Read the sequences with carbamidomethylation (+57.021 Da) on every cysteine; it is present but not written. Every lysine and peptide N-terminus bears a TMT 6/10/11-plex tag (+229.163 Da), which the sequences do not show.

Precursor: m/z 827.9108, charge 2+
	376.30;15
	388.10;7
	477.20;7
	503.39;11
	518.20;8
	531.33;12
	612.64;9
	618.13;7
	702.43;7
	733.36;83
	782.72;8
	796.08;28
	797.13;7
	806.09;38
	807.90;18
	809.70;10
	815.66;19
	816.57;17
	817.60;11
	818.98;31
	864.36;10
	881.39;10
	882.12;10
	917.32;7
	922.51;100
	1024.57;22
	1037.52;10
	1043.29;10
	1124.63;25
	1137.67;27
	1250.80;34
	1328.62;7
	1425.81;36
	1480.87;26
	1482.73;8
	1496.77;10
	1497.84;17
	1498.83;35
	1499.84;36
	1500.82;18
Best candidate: PGFSDMCIITER
Reliability: confident, 99%
Mods: only the fixed ones
Formula: C68[13C]4H116N17[15N]O22S2
Theoretical neutral mass: 1653.8058 Da
Explained intensity: 50%
Taxon: Paratrimastix pyriformis
Neutral mass: 1653.807 Da
Fragment ions: a3 at 503.39; y4 at 518.20; b3 at 531.33; b5 at 733.36; precursor-H2O²⁺ at 818.98; b6 at 864.36; y7 at 922.51; b7 at 1024.57; y8 at 1037.52; y9 at 1124.63; b8 at 1137.67; b9 at 1250.80; y11 at 1328.62; b11 at 1480.87

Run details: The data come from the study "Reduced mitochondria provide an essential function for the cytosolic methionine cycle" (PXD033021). Sample from Paratrimastix pyriformis. Differential centrifugation fractions (9 pellets plus cytosol); SP3 trypsin digestion; TMT10plex labelling; pooled and high-pH reversed-phase fractionated into 8 fractions; nanoLC on 50 cm EASY-Spray column, Orbitrap Fusion SPS-MS3. Sample details: material: cells; tmt channels: differential centrifugation subcellular fractions (LOPIT). Protease: trypsin. Fragmentation was carried out by CID, with Orbitrap Fusion as the instrument. Fragments were measured at unit resolution, so match them within 0.5 m/z.